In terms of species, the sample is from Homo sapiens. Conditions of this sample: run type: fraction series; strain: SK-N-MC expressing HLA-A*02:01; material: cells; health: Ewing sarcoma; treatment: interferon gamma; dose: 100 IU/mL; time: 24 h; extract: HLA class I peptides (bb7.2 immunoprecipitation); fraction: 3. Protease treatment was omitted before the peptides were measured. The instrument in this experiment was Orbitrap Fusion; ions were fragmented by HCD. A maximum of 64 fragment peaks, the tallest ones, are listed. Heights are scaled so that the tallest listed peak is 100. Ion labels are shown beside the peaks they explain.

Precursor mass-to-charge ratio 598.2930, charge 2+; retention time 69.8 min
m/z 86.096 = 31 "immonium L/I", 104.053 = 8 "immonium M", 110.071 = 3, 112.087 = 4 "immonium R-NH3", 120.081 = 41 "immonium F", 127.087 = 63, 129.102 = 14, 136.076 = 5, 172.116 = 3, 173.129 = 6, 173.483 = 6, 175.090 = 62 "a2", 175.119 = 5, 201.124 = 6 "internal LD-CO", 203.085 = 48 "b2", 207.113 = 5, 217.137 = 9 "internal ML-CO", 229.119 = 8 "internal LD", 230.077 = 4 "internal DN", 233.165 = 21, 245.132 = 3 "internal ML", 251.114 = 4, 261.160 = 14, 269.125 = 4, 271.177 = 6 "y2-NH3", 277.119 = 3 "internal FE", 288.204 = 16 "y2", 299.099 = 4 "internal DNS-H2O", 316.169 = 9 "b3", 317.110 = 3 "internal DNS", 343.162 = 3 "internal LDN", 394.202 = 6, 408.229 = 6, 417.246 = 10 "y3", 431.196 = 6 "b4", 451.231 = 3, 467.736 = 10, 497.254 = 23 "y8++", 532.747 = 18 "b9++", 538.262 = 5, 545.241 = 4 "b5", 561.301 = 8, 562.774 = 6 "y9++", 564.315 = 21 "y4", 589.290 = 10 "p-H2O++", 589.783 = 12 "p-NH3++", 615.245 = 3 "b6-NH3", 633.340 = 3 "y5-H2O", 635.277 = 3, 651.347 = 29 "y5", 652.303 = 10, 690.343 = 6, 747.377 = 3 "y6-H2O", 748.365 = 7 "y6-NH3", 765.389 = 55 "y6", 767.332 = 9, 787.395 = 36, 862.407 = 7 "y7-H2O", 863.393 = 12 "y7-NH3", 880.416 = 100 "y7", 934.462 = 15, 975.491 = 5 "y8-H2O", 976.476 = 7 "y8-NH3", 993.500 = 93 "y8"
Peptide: AMLDNSFERL, 99%
Elemental formula: C51H82N14O17S | Calculated mass: 1194.5703 Da | Mass error: +1.0 ppm | Backbone bonds with an ion: 9 of 9 | Protein match: R3H domain-containing protein 4 (R3HDM4, Q96D70) | Residues: 211-220 | Species: Homo sapiens | Precursor neutral mass: 1194.571 Da